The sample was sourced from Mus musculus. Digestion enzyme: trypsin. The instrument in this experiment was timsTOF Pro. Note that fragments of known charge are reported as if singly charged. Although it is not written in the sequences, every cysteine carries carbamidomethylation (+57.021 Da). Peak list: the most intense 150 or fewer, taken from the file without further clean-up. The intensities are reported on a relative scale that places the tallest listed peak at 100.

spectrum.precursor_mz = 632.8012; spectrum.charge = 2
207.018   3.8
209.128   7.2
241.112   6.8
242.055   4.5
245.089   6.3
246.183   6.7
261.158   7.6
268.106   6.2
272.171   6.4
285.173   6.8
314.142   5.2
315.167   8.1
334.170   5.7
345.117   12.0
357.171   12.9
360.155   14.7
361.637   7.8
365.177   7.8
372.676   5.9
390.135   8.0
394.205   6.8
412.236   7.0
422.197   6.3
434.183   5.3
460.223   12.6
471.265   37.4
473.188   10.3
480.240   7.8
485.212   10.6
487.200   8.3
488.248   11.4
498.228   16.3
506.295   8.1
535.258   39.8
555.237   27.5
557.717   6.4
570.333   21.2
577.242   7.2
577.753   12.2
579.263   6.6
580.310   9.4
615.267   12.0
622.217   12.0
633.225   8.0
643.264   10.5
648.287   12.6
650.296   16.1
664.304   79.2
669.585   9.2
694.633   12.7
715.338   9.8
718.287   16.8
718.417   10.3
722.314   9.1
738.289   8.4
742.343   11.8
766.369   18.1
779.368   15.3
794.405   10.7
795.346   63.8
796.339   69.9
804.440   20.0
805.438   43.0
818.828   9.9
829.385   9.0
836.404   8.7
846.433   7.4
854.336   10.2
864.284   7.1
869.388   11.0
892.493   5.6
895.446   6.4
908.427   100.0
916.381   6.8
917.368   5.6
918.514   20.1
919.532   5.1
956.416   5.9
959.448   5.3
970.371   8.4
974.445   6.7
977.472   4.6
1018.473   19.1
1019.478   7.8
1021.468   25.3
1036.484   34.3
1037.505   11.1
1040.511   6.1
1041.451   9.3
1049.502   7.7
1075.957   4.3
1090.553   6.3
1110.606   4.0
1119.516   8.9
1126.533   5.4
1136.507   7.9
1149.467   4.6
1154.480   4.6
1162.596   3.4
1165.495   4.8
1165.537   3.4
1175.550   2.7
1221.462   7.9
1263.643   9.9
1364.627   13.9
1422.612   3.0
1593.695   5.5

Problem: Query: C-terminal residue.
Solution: Arginine [R].

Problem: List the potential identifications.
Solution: VEQLMEWSSR
Probability correct: 99%

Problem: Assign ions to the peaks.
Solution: b3 357.17, y4 535.26, y5 664.30, y6 795.35, y7 908.43, y8-18 1018.47, y8-18 isotope 1019.48, y8 1036.48, y9 1165.54